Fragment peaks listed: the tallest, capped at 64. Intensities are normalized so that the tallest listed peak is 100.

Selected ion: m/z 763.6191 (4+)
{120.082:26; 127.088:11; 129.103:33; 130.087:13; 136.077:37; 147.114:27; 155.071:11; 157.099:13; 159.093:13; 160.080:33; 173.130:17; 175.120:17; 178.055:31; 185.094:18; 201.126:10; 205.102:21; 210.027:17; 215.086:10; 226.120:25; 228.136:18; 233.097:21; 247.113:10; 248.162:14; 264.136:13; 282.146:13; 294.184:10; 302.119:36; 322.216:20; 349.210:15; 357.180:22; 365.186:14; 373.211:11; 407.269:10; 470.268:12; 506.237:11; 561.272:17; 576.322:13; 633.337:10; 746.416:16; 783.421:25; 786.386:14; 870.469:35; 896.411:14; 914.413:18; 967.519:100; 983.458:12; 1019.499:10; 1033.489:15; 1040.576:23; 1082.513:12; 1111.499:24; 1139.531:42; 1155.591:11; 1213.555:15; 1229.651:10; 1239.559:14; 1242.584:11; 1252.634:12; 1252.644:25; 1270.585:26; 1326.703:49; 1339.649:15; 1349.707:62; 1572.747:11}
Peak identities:
- 967.519: y9+
- 1349.707: y13+
- 302.119: b3-H2O+
- 870.469: y8+
- 129.103: y1-H2O+
- 147.114: y1+
- 120.082: immonium F
- 1252.644: y12+
- 783.421: y7+
- 226.120: internal-GPA
- 233.097: b2+
- 205.102: a2+
- 349.210: y3+
- 1213.555: b24-NH3++
- 248.162: y2+
- 282.146: internal-PPS
- 264.136: internal-PPS-H2O
- 130.087: y1-NH3+
- 983.458: b19-H2O++
- 1082.513: b21-H2O++
- 1155.591: y11+
- 506.237: b10++
- 215.086: b2-H2O+
Putative peptide: MTSIGPAESHPHTPQMPPSTPSSSFLTTK, 0.90
Modified residues: none
Elemental formula: C132H207N35O44S2
Precursor error: -0.2 ppm
Intensity explained: 44%
Bond coverage: 11 of 28
Protein's organism: Homo sapiens
Observed mass: 3050.447 Da

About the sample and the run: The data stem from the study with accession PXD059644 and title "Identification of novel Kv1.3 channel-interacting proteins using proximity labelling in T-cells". Sample source (organism): Homo sapiens. Sample details: strain: Jurkat clone E6-1; material: cells; medium: RPMI-1640 with 10% FBS. The enzyme used for digestion was trypsin. Run on Q Exactive. The software merged each recognised isotope cluster into one peak at charge 1.